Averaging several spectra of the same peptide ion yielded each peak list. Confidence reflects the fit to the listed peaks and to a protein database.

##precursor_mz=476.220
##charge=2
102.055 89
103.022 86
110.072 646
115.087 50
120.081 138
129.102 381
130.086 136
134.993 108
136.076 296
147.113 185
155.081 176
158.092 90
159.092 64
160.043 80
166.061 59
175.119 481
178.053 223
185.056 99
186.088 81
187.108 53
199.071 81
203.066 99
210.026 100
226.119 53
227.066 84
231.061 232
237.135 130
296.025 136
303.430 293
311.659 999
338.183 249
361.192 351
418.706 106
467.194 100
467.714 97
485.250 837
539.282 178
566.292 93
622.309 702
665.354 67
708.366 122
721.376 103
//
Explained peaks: 110.07 -> Imm-H, 120.08 -> Imm-F, 136.08 -> Imm-Y, 158.09 -> y1-NH3, 175.12 -> y1, 203.07 -> a2, 231.06 -> b2, 237.14 -> internal VH, 311.66 -> y4²⁺, 338.18 -> y2, 361.19 -> y5²⁺, 418.71 -> y6²⁺, 485.25 -> y3, 622.31 -> y4, 721.38 -> y5
Proposed peptides:
1. DDVHFYR	99%
Formula: C43H58N12O13
Cleavages seen: 6 of 6
Residues whose order the peaks leave open: none

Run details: The biological source of the sample is Escherichia coli. MS/MS fragmentation: HCD.